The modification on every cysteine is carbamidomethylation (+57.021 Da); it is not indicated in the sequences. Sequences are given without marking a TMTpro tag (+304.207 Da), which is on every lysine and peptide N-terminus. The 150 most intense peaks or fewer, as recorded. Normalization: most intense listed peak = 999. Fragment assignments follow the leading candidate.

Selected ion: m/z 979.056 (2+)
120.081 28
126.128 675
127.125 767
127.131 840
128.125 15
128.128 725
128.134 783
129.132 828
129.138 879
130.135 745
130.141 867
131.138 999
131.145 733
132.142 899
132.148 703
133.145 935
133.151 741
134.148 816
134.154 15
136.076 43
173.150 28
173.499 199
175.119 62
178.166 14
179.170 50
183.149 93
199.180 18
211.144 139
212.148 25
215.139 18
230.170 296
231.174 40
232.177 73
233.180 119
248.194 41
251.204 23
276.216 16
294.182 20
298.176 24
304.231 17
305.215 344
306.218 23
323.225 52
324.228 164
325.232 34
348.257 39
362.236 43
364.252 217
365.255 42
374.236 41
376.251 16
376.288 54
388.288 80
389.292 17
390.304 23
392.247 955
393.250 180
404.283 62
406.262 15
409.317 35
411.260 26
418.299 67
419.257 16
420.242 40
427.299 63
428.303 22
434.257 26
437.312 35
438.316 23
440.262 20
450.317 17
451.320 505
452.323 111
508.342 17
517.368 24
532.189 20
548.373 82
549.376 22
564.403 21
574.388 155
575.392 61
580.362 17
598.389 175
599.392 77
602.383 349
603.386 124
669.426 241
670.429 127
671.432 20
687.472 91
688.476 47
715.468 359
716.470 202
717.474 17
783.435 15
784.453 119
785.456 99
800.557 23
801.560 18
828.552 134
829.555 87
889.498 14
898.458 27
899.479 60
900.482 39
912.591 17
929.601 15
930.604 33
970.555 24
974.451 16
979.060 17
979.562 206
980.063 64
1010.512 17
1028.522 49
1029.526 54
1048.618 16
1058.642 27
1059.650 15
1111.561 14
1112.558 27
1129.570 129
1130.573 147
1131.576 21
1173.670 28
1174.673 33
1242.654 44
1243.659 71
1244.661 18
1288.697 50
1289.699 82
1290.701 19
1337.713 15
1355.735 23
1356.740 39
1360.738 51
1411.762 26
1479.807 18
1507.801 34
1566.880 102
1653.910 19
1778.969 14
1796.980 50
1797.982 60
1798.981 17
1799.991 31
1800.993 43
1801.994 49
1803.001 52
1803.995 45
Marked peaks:
y1 +K 451.320
y2 +F 598.389
y3 +A 669.426
y4 +D 784.453
y5 +D 899.479
y6 +E 1028.522
y7 +T 1129.570
y8 +I 1242.654
y9 +L 1355.735
y11++ +PL 783.435
b1 +S 392.247
b3 +PL 602.383
b4 +L 715.468
b5 +I 828.552
b6 +T 929.601
b7 +E 1058.642
b8 +D 1173.670
b9 +D 1288.697
y6-H2O 1010.512
y7-H2O 1111.561
a1 364.252
a3 574.388
a4 687.472
a5 800.557
precursor-NH3++ 970.555
precursor++ 979.060
int. PL-CO 183.149
int. PL 211.144
int. IT 215.139
int. PLL 324.228
int. PLLI 437.312
immonium F 120.081
cleaved tag 305.215
tag reporter 126.128
tag reporter 127.125
tag reporter 127.131
tag reporter 128.125
tag reporter 128.128
tag reporter 128.134
tag reporter 129.132
tag reporter 129.138
tag reporter 130.135
tag reporter 130.141
tag reporter 131.138
tag reporter 131.145
tag reporter 132.142
tag reporter 132.148
tag reporter 133.145
tag reporter 133.151
tag reporter 134.148
tag reporter 134.154
int. PL M+1 212.148
cleaved tag M+1 306.218
int. PLL M+1 325.232
a1 M+1 365.255
b1 M+1 393.250
y1 M+1 452.323
a3 M+1 575.392
y2 M+1 599.392
b3 M+1 603.386
y3 M+1 670.429
y3 M+2 671.432
a4 M+1 688.476
b4 M+1 716.470
b4 M+2 717.474
y4 M+1 785.456
a5 M+1 801.560
b5 M+1 829.555
y5 M+1 900.482
y6 M+1 1029.526
b7 M+1 1059.650
y7 M+1 1130.573
y7 M+2 1131.576
b8 M+1 1174.673
Best candidate: SPLLITEDDAFK (99%)
Modified residues: only the fixed ones; Elemental formula: C77[13C]14H147N15[15N]4O27; Matched intensity: 85%

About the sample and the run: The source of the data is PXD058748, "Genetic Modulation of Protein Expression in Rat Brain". In terms of species, the sample is from Rattus norvegicus. The sample: material: whole brain. Enzyme: trypsin. Spectra were recorded on Orbitrap Fusion using HCD fragmentation.